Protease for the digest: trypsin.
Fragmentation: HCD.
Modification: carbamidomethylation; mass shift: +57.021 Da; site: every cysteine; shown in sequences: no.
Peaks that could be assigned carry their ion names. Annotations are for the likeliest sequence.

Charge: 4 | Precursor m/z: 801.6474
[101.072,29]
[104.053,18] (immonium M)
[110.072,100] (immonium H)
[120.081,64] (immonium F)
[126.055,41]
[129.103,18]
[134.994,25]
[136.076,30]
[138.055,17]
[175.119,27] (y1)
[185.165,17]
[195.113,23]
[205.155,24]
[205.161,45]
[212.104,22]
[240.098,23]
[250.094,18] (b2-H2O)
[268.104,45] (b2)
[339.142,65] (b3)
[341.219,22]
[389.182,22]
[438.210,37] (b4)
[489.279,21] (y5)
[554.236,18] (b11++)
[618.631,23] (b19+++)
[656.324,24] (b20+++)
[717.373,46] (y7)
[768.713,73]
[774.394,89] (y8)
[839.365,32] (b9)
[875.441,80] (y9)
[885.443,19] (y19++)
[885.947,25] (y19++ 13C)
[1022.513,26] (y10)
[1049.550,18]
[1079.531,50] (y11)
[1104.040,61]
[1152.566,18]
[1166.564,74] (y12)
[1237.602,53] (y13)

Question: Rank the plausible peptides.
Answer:
  (+43.01)-SHAVGTAGDMHTLLPGHGALASGFTGPMSLGGR [99%]

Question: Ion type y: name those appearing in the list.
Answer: y1, y5, y7, y8, y9, y10, y11, y12, y13 and y19.

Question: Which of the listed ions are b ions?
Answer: b2, b3, b4, b9, b11, b19 and b20.

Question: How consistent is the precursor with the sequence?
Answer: We calculate m/z 801.6423, so the error is +6.4 ppm.

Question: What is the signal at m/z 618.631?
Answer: The ion at m/z 618.631 is b19+++, corresponding to the first 19 residues (SHAVGTAGDMHTLLPGHGA), charge 3+.